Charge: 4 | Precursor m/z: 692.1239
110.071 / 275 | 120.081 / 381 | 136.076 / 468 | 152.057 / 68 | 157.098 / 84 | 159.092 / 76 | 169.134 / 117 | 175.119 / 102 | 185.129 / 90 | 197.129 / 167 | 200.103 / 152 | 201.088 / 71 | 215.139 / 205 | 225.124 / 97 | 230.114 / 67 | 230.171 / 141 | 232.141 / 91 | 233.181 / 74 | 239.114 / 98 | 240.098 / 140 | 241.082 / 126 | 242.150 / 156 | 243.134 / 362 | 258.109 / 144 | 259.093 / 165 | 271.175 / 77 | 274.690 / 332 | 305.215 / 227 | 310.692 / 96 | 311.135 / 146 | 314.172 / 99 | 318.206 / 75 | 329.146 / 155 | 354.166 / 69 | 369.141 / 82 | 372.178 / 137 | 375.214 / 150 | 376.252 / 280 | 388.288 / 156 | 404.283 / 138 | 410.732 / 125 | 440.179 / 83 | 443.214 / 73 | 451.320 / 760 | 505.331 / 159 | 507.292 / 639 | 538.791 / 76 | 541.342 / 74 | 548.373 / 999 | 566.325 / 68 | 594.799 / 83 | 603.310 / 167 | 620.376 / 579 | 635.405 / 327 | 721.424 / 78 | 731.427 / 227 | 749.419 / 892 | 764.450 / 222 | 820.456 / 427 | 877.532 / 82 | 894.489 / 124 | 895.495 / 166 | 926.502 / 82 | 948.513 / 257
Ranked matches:
#1 [+304.2071]-AMLEAQQEALEELQLESPK[+304.2071] | confident
PTMs: a TMTpro tag on the N-terminus and a TMTpro tag on K19 | Theoretical neutral mass: 2764.4814 Da | Mass error: -5.4 ppm | Cleavages seen: 11 of 18 | Protein's organism: Homo sapiens | Neutral mass: 2764.466 Da | Order taken from the database: Q7-Q14
Annotated peaks:
110.071 / 275 ? | 120.081 / 381 ? | 136.076 / 468 ? | 152.057 / 68 ? | 157.098 / 84 ? | 159.092 / 76 ? | 169.134 / 117 ? | 175.119 / 102 ? | 185.129 / 90 AL internal | 197.129 / 167 ? | 200.103 / 152 AQ internal | 201.088 / 71 EA internal | 215.139 / 205 LE-CO internal | 225.124 / 97 LE-H2O internal | 230.114 / 67 QE-CO internal | 230.171 / 141 ? | 232.141 / 91 ? | 233.181 / 74 ? | 239.114 / 98 ? | 240.098 / 140 QE-H2O internal | 241.082 / 126 EE-H2O internal | 242.150 / 156 LQ internal | 243.134 / 362 LE internal | 258.109 / 144 QE internal | 259.093 / 165 EE internal | 271.175 / 77 ? | 274.690 / 332 y2^2 | 305.215 / 227 whole tag | 310.692 / 96 ? | 311.135 / 146 EAQ-H2O internal | 314.172 / 99 LEA internal | 318.206 / 75 y3^2 | 329.146 / 155 EAQ internal | 354.166 / 69 LEE-H2O internal | 369.141 / 82 ? | 372.178 / 137 LEE internal | 375.214 / 150 ? | 376.252 / 280 b1 | 388.288 / 156 ? | 404.283 / 138 ? | 410.732 / 125 ? | 440.179 / 83 ? | 443.214 / 73 EALE internal | 451.320 / 760 y1 | 505.331 / 159 ? | 507.292 / 639 b2 | 538.791 / 76 ? | 541.342 / 74 ? | 548.373 / 999 y2 | 566.325 / 68 ? | 594.799 / 83 ? | 603.310 / 167 ? | 620.376 / 579 b3 | 635.405 / 327 y3 | 721.424 / 78 a4 | 731.427 / 227 ? | 749.419 / 892 b4 | 764.450 / 222 y4 | 820.456 / 427 b5 | 877.532 / 82 y5 | 894.489 / 124 ? | 895.495 / 166 ? | 926.502 / 82 ? | 948.513 / 257 b6

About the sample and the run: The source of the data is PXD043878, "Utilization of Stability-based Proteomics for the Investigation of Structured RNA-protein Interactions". Sample species: Homo sapiens. Conditions of this sample: strain: LNCaP; material: nuclear lysate. Peptides were produced with trypsin as the protease. Instrument used: Orbitrap Exploris 480. Fragmentation used: HCD.